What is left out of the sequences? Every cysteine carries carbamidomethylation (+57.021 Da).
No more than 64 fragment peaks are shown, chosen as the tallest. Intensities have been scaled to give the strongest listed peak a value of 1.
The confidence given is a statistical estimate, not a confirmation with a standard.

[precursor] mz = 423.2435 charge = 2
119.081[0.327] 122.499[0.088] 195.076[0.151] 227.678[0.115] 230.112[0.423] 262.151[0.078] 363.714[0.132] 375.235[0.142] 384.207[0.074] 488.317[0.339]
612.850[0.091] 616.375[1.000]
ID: TQQLLSR [confident, 99%]
Modifications: none
Monoisotopic mass: 844.4767 Da
Error: -5.0 ppm
Matched intensity: 71%
Bonds covered: 4 of 6
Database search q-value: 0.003
Termini: one end was not made by the enzyme
Order not fixed by the main ion series: T1-Q2, S6-R7
Peak annotations: 230.112 b2; 262.151 y2; 363.714 y6-18(2+); 375.235 y3; 488.317 y4; 616.375 y5

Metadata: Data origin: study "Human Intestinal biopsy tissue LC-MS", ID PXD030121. In terms of species, the sample is from Homo sapiens. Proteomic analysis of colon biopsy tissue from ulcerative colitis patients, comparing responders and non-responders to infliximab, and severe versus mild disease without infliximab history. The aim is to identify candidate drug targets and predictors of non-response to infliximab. The sample: material: colon biopsy tissue; clinical group: severe ulcerative colitis; treatment: none (no infliximab history). Enzyme used for proteolysis: trypsin. Mass spectrometer: Orbitrap Exploris 480. Fragmentation method: HCD.